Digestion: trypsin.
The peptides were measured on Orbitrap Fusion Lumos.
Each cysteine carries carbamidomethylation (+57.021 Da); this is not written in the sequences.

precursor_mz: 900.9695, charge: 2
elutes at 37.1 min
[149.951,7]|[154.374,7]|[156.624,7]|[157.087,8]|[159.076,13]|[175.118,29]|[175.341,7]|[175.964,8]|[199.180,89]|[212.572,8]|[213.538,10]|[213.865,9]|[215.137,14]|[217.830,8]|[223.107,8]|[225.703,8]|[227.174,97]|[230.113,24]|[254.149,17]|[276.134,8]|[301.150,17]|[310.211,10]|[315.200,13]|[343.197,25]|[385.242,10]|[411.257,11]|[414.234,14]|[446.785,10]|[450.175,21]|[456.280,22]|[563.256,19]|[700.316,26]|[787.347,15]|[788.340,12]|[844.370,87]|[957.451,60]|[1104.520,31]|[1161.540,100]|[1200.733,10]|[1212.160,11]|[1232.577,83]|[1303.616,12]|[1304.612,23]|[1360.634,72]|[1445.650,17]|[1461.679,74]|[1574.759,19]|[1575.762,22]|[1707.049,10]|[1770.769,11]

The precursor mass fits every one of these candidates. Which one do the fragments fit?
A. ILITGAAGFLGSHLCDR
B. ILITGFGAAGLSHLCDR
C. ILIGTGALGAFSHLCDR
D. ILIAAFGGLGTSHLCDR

Option A: ILITGAAGFLGSHLCDR.

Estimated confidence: near certain, 99%
Fragment ions: 175.118: y1, 450.175: y3, 563.256: y4, 700.316: y5, 787.347: y6, 844.370: y7, 957.451: y8, 1104.520: y9, 1161.540: y10, 1232.577: y11, 1303.616: y12, 1360.634: y13, 1461.679: y14, 1574.759: y15, 227.174: b2, 199.180: a2, 159.076: TG internal, 215.137: IT internal, 230.113: TGA internal, 276.134: AGF internal, 301.150: TGAA internal, 343.197: ITGA internal, 385.242: LITG internal, 1575.762: y15 isotope